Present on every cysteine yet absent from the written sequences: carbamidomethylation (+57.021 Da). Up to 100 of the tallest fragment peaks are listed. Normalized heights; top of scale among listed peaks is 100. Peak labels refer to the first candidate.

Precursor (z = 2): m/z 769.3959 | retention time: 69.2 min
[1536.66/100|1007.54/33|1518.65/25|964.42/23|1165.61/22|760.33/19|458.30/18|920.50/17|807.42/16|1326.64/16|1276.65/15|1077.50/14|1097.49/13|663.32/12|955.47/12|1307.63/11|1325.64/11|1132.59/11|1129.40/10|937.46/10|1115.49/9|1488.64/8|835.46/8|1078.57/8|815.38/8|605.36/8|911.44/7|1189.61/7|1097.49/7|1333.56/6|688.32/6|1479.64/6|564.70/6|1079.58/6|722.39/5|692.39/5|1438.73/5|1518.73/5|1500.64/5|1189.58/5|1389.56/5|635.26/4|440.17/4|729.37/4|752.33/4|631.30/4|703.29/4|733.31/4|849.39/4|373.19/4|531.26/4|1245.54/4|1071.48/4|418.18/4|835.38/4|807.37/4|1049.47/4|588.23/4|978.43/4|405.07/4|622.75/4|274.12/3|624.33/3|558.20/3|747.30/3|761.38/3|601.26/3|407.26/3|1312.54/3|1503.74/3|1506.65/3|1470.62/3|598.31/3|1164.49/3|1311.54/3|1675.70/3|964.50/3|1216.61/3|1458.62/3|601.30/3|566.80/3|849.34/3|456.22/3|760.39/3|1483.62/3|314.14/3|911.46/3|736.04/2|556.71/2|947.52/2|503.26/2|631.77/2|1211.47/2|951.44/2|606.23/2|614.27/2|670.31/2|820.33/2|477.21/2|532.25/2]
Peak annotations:
b3 373.19
y4 458.30
a5 503.26
b5 531.26
y5 605.36
y12 2+ 663.32
y6 692.39
prec-H2O 2+ 760.39
y7 807.42
y8 920.50
y9 1007.54
y10 1078.57
y11 1165.61
y12-H2O 1307.63
y12 1325.64
y12 isotope 1326.64
y13 1438.73
Sequences that fit:
- VLCSASLDSFPTLK, 0.99
Calculated monoisotopic mass: 1536.7858 Da
Error: -5.5 ppm
Intensity explained: 27%
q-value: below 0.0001

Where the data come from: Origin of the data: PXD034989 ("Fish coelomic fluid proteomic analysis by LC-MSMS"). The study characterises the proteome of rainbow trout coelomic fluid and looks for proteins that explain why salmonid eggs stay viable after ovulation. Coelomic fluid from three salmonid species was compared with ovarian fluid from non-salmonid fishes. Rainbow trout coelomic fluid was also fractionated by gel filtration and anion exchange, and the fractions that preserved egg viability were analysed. Digestion enzyme: trypsin. Tandem mass spectra were obtained on timsTOF Pro.